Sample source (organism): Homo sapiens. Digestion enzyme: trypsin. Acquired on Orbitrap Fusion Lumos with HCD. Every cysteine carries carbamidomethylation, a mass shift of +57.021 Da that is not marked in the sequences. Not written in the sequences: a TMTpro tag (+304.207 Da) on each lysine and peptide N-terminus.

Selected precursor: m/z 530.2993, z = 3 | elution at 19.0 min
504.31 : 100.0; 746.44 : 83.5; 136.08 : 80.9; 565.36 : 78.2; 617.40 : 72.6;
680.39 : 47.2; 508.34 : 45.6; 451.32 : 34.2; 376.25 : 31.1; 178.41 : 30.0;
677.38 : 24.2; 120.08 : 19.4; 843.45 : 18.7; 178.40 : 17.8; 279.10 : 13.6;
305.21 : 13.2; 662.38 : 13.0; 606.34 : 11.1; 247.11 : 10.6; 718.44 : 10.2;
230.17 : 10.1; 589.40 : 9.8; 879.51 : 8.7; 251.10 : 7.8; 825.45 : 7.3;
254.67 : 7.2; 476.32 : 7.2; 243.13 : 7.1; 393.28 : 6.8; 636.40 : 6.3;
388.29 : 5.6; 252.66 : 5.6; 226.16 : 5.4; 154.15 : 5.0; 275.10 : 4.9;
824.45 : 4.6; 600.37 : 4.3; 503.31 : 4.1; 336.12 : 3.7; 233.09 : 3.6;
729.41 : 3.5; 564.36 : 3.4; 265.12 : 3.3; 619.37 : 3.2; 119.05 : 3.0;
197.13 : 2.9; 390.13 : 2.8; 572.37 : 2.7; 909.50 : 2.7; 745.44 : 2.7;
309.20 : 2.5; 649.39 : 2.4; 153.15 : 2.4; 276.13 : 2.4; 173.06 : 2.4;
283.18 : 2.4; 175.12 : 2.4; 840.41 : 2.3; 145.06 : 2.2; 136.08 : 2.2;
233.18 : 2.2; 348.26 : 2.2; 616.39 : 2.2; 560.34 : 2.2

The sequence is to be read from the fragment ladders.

The precursor at m/z 530.2993 with charge 3+ has a neutral mass of 1587.876 Da.

Series: y; read from: C-terminus; start: water plus a proton (19.018):
y1 451.32: +432.30 = K(+304.21)
y2 508.34: +57.02 = G
y3 565.36: +57.02 = G
y4 680.39: +115.03 = D
y5 843.45: +163.06 = Y
Delta (MH+ - last y): 745.43 = residues left unassigned

Stepping through the b ions from the N-terminus, beginning from a proton (1.007):
b1 376.25: +375.24 = A with the terminal +304.21
b2 504.31: +128.06 = Q
b3 617.40: +113.09 = L/I
b4 746.44: +129.04 = E
b5 909.50: +163.06 = Y

Peptide matched to the spectrum: AQLEYDGGK, computed mass 1587.875 Da. The ladders do not distinguish L from I.

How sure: firm
Peak annotations:
- 451.32: y1+
- 226.16: y1++
- 508.34: y2+
- 254.67: y2++
- 565.36: y3+
- 283.18: y3++
- 680.39: y4+
- 843.45: y5+
- 376.25: b1+
- 504.31: b2+
- 617.40: b3+
- 746.44: b4+
- 909.50: b5+
- 662.38: y4-H2O+
- 825.45: y5-H2O+
- 600.37: b3-NH3+
- 729.41: b4-NH3+
- 348.26: a1+
- 476.32: a2+
- 589.40: a3+
- 718.44: a4+
- 145.06: int DG-CO
- 173.06: int DG
- 243.13: int LE
- 251.10: int YD-CO
- 279.10: int YD
- 336.12: int YDG
- 136.08: imm. Y
- 305.21: intact tag